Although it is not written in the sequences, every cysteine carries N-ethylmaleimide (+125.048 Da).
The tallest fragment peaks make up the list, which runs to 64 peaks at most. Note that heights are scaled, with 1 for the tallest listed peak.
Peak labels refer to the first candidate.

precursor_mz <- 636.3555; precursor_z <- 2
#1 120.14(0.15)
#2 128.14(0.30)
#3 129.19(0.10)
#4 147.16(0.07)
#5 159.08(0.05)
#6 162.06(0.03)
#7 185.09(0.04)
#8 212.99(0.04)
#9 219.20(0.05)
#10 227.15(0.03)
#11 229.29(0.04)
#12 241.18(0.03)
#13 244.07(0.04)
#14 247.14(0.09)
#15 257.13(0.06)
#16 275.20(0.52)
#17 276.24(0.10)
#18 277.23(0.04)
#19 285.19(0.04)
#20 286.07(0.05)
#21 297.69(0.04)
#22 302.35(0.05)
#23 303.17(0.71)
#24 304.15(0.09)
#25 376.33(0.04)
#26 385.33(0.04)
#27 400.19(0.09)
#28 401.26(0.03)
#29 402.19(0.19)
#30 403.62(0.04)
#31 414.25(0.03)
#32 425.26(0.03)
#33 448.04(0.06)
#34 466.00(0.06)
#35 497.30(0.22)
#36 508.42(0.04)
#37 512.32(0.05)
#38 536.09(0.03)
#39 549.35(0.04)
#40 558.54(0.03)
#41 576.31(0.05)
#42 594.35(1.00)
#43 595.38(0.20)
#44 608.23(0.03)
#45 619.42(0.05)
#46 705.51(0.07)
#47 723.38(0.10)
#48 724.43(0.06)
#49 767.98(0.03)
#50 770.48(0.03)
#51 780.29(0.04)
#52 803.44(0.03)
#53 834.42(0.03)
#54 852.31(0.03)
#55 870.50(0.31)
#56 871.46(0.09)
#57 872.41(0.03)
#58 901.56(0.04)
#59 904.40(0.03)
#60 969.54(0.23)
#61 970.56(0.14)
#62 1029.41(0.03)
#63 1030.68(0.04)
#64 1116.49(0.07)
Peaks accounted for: 147.16 y1, 400.19 y4, 497.30 y5, 594.35 y6, 297.69 y6²⁺, 723.38 y7, 870.50 y8, 402.19 b3, 549.35 b4, 872.41 b7, 576.31 y6-H2O, 128.14 a1, 275.20 a2, 303.17 y3 or b2, 969.54 y9 or b8, 120.14 F immonium, 401.26 y4 iso1, 595.38 y6 iso1, 871.46 y8 iso1
Candidate sequences:
- [+42.0106]-IFVFEPPPGVK (90%)
Modifications: acetylation on the N-terminus
Formula: C64H94N12O15
Precursor error: +0.2 ppm
Intensity explained: 67%
Backbone bonds with an ion: 6 of 10

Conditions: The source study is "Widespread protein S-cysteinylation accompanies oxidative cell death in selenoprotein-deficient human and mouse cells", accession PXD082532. Organisms in this study: Homo sapiens and Mus musculus. The study asks whether disrupting selenocysteine metabolism upstream of GPX4 drives oxidative cell death, measuring protein S-cysteinylation. PSTK-knockout human HT-1080 cells and Txnrd1-knockout mouse Pfa1 cells were treated with or without buthionine sulfoximine to deplete glutathione, in the presence of liproxstatin-1, and cysteinylated, NEM-capped and unmodified cysteines were quantified in the same run. Recorded for this sample: extract: in-gel tryptic digest. The peptides result from digestion with trypsin. The mass spectrometer used was Orbitrap Fusion Lumos, with HCD as the fragmentation method. Fragment m/z values are accurate only to about 0.5.